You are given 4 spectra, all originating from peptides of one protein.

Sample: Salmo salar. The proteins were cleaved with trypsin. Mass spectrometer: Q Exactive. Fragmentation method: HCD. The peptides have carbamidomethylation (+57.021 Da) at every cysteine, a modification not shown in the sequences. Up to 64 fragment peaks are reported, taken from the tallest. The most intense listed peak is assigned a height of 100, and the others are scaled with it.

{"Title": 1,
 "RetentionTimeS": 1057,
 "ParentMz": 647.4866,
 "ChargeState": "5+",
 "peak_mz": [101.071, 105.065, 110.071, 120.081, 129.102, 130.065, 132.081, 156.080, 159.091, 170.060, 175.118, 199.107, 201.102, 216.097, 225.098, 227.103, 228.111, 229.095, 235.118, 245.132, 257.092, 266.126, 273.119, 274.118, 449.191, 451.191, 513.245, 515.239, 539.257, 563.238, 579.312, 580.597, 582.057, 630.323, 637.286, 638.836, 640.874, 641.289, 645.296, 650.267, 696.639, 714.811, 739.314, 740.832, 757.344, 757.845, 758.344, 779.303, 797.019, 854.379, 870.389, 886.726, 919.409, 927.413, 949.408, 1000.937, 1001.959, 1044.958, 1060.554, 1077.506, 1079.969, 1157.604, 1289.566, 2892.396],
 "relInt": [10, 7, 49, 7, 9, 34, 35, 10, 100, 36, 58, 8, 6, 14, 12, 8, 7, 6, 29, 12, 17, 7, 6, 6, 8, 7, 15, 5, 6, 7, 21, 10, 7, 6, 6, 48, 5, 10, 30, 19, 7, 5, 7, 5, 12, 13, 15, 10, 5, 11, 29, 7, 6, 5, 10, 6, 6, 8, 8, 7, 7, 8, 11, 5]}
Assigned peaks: {"Q immonium": 101.071, "H immonium": 110.071, "F immonium": 120.081, "W immonium": 159.091, "y1": 175.118, "internal PE-CO": 199.107, "internal SQ": 216.097, "y3++": 225.098, "internal PE": 227.103, "internal PH": 235.118, "b2": 274.118, "y3": 449.191, "internal PESH": 451.191, "y9++": 539.257, "y4": 563.238, "y15+++": 580.597, "y11++": 645.296, "y5": 650.267, "y18+++": 696.639, "b13-NH3++": 739.314, "y13++": 757.344, "y13++ iso1": 757.845, "y13++ iso2": 758.344, "y6": 779.303, "y22+++": 854.379, "y15++": 870.389, "y23+++": 886.726, "y16++": 927.413, "y8": 949.408, "y17++": 1000.937, "y9": 1077.506, "y19++": 1079.969, "y11": 1289.566}
Candidate: WSSQSPHQHASFNPESHPDKGLESNNCR (prob. 99%)

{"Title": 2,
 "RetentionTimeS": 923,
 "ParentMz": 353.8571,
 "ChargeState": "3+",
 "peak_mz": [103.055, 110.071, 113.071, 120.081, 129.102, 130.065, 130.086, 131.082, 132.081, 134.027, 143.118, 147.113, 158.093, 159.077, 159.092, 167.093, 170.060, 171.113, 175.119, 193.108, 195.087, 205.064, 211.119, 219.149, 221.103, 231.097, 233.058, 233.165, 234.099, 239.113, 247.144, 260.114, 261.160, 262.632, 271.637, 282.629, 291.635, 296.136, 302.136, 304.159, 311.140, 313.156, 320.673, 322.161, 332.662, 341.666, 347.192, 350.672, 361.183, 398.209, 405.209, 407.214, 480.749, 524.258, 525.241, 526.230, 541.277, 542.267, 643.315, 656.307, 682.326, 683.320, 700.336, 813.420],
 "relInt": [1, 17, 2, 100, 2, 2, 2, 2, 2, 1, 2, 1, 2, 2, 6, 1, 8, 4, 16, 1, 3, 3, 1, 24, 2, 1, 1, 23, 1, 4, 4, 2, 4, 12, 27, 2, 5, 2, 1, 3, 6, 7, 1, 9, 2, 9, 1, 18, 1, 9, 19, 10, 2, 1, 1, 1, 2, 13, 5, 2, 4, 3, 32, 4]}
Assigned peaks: {"H immonium": 110.071, "F immonium": 120.081, "internal GT-CO": 131.082, "internal LG-CO": 143.118, "y1-NH3": 158.093, "internal GT": 159.077, "internal LG": 171.113, "y1": 175.119, "internal TH-CO": 211.119, "a2": 219.149, "internal TH-H2O": 221.103, "internal TE": 231.097, "internal FL-CO": 233.165, "internal TH": 239.113, "b2": 247.144, "internal FL": 261.160, "y4-H2O++": 262.632, "y4++": 271.637, "internal GTH": 296.136, "y2": 304.159, "y5-H2O++": 313.156, "y5++": 322.161, "y6-H2O++": 341.666, "y6++": 350.672, "y7-H2O++": 398.209, "y3": 405.209, "y7++": 407.214, "y8++": 480.749, "y4-H2O": 524.258, "y4-NH3": 525.241, "y4": 542.267, "y5": 643.315, "y6-H2O": 682.326, "y6": 700.336, "y7": 813.420}
Candidate: VFLGTHTER (prob. 99%)

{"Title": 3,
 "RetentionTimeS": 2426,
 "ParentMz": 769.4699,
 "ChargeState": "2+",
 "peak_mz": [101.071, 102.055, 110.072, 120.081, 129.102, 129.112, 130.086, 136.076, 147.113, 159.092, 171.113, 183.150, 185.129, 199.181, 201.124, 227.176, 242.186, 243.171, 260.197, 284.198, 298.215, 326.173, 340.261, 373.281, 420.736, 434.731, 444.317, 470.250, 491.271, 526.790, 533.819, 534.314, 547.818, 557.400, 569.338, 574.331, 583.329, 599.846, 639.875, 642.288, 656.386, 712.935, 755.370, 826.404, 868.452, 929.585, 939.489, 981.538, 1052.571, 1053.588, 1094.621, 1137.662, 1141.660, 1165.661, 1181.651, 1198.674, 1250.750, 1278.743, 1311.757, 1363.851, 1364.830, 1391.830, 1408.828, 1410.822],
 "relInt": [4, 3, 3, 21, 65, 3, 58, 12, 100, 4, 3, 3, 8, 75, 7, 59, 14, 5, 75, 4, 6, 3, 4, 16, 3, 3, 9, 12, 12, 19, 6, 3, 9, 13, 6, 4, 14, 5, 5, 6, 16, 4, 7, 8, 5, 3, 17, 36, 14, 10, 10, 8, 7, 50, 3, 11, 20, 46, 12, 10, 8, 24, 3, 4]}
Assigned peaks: {"y1-H2O": 129.102, "y1-NH3": 130.086, "y1": 147.113, "internal LG": 171.113, "internal IA": 185.129, "a2": 199.181, "b2": 227.176, "y2-H2O": 242.186, "y2-NH3": 243.171, "y2": 260.197, "internal ILG": 284.198, "internal IAL": 298.215, "b3": 340.261, "y3": 373.281, "y4": 444.317, "b9++": 491.271, "b10++": 547.818, "y5": 557.400, "b11-H2O++": 574.331, "b11++": 583.329, "y11++": 599.846, "b12++": 639.875, "y12++": 656.386, "y13++": 712.935, "y8": 929.585, "b9": 981.538, "b10": 1094.621, "a11": 1137.662, "y10": 1141.660, "b11": 1165.661, "y11-NH3": 1181.651, "y11": 1198.674, "a12": 1250.750, "b12": 1278.743, "y12": 1311.757, "b13": 1391.830}
Candidate: LILGPDRTDIALLK (prob. 99%)

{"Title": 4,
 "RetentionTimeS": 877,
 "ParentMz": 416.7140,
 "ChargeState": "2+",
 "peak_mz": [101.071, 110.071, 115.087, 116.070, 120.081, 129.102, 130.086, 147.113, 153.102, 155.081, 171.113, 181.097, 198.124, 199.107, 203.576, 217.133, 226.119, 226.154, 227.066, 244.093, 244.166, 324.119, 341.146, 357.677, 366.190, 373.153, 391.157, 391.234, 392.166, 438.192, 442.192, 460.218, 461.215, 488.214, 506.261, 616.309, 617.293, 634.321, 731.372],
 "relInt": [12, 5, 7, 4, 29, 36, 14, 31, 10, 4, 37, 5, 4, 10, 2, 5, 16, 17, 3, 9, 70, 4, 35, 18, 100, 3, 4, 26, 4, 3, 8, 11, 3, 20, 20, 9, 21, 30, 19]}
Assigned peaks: {"Q immonium": 101.071, "F immonium": 120.081, "y1-H2O": 129.102, "y1-NH3": 130.086, "y1": 147.113, "a2": 171.113, "b2-H2O": 181.097, "internal PQ-CO": 198.124, "b2": 199.107, "internal PQ": 226.119, "y2-H2O": 226.154, "internal QD": 244.093, "y2": 244.166, "internal PQD": 341.146, "y6-NH3++": 357.677, "y6++": 366.190, "y3": 391.234, "b4": 442.192, "internal PQDF": 488.214, "y4": 506.261, "y5-H2O": 616.309, "y5-NH3": 617.293, "y5": 634.321, "y6": 731.372}
Candidate: TPQDFPK (prob. 99%)

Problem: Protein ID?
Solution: Plasminogen (plg, A0A1S3S8H0).

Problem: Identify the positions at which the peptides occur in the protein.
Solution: TPQDFPK (404-410), WSSQSPHQHASFNPESHPDKGLESNNCR (501-528), VFLGTHTER (629-637), LILGPDRTDIALLK (651-664).

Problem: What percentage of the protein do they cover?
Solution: In residues: 58 of 805, or 7%.